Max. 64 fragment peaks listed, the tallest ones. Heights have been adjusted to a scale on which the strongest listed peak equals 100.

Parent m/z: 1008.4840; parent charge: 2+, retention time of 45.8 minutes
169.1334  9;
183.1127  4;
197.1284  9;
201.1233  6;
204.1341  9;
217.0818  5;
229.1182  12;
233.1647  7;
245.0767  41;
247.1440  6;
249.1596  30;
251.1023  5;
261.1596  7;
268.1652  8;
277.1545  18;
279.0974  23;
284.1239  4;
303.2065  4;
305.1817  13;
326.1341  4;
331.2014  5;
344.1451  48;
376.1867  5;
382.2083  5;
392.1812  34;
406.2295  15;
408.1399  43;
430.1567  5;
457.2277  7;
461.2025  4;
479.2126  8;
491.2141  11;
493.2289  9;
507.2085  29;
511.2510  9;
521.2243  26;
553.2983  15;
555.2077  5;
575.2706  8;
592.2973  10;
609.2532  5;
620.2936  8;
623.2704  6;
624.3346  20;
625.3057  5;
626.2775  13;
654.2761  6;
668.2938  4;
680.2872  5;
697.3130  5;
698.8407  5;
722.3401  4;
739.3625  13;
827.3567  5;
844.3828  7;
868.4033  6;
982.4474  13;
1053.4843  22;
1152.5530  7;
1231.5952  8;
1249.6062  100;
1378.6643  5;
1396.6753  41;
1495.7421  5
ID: IYDEVFPVANEDAFTTGK, confident, 99%
Modifications: none | Chemical formula: C92H134N20O31 | Calculated mass: 2014.9524 Da | Cleavages seen: 15 of 17 | From protein: cysteine synthase (cysK, C7GAZ8) | Protein's organism: Roseburia intestinalis | Precursor neutral mass: 2014.953 Da | Stretches of unproven order: I1-Y2, G17-K18
Interpreted peaks: y2 +GK at 204.13, y3 +T at 305.18, y4 +T at 406.23, y5 +F at 553.30, y6 +A at 624.33, y7 +D at 739.36, y8 +E at 868.40, y9 +N at 982.45, y10 +A at 1053.48, y11 +V at 1152.55, y12 +P at 1249.61, y12^2 at 625.31, y13 +F at 1396.68, y13^2 at 698.84, y14 +V at 1495.74, b2 +IY at 277.15, b3 +D at 392.18, b4 +E at 521.22, b5 +V at 620.29, y7-17 at 722.34, y12-18 at 1231.60, y13-18 at 1378.66, a2 at 249.16, a4 at 493.23, a5 at 592.30, int PV-28 at 169.13, int PV at 197.13, int EV-28 at 201.12, int DE-28 at 217.08, int EV at 229.12, int DE at 245.08, int VF at 247.14, int YD-28 at 251.10, int PVA at 268.17, int YD at 279.10, int DEV-18 at 326.13, int DEV at 344.15, int EVF at 376.19, int PVAN at 382.21, int YDE at 408.14, int ANED at 430.16, int DEVF at 491.21, int YDEV at 507.21, int PVANE at 511.25, int PVANED at 626.28

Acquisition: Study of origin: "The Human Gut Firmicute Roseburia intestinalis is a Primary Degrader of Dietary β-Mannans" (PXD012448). The sample material stems from Roseburia intestinalis L1-82. Proteins were digested with trypsin. Recorded with HCD fragmentation (instrument: Q Exactive).